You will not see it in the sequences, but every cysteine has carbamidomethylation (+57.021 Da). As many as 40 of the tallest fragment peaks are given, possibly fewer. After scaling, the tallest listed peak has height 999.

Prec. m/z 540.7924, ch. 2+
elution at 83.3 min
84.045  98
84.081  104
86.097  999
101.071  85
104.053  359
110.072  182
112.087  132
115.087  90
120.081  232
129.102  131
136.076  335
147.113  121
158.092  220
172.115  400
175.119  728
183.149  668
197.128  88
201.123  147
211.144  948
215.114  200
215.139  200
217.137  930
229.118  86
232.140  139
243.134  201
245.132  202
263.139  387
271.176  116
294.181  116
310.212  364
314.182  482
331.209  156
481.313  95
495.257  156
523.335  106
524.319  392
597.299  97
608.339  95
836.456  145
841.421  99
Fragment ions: imm. E-H2O (84.045), imm. K-NH3 (84.081), imm. L/I (86.097), imm. M (104.053), imm. F (120.081), y1-H2O (129.102), y1 (147.113), a2 (217.137), b2 (245.132), y2 (294.181), y4 (495.257), y5 (608.339), y7 (836.456)
Peptide candidates:
1) MLEVLSNFK, probability 99%
Elemental formula: C49H81N11O14S | Theoretical neutral mass: 1079.5685 Da | Matched intensity: 34% | Bonds covered: 5 of 8 | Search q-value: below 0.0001 | Protein's organism: Staphylococcus aureus | Order not shown by the fragments: M1-L2, E3-V4, S6-N7

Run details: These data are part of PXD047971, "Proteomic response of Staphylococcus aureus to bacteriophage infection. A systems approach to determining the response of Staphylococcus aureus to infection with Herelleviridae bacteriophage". Sample species: Staphylococcus aureus. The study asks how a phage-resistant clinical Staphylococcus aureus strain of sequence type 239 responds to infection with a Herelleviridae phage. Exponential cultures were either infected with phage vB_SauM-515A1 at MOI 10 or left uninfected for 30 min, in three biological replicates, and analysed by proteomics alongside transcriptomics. Sample details: strain: SA191REV (sequence type 239); material: cells; medium: LB. The protease used was trypsin. The mass spectrometer used for acquisition was Q Exactive HF.